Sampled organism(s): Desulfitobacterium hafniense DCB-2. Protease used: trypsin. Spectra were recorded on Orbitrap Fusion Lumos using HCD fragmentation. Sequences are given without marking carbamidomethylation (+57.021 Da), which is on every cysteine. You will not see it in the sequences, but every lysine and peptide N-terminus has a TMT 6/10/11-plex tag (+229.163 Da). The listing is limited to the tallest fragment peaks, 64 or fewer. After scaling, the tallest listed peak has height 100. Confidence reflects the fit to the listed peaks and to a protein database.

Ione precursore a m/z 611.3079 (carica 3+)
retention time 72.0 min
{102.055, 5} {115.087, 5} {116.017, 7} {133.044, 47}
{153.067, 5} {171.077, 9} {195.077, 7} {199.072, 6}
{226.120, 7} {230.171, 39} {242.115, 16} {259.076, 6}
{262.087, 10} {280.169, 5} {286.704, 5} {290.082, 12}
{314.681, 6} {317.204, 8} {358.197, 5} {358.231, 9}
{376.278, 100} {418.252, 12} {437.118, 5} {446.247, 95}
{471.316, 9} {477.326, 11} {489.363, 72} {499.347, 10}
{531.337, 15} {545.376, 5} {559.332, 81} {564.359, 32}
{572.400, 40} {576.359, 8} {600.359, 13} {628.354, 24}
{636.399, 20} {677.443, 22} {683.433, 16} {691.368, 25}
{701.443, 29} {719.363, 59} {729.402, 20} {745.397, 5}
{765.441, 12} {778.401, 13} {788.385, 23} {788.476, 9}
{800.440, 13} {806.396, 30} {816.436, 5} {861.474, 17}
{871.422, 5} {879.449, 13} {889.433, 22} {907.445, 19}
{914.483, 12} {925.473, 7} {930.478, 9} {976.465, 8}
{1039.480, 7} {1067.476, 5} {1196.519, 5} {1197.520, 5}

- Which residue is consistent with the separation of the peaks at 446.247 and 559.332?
  Subtraction gives 113.085, which matches the residue mass of leucine or isoleucine (L/I) (113.084).

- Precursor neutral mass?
  Result 1830.902 Da; calc: (m/z − 1.00728) × 3.

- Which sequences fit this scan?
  {"SELCSTCEM[Oxidation]LK": "99%"}

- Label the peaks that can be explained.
  376.278  y1
489.363  y2
636.399  y3
765.441  y4
925.473  y5
317.204  b1
446.247  b2
559.332  b3
719.363  b4
806.396  b5
907.445  b6
1067.476  b7
1196.519  b8
572.400  y3-CH4SO
701.443  y4-CH4SO
861.474  y5-CH4SO
788.385  b5-H2O
889.433  b6-H2O
418.252  a2
531.337  a3
691.368  a4
778.401  a5
879.449  a6
1039.480  a7
262.087  internal TC
290.082  internal CE
437.118  internal CEM[Oxidation]
102.055  immonium E
133.044  immonium C(cam)
230.171  whole tag
1197.520  b8 M+1

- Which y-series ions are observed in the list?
  y1, y2, y3, y4 and y5.

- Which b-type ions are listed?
  b1, b2, b3, b4, b5, b6, b7 and b8.

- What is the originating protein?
  Transcriptional regulator, MerR family (Dhaf_4233, B8FUH0), residues 118 to 128.

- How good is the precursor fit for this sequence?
  Theoretical m/z 611.3050; mass error +4.8 ppm.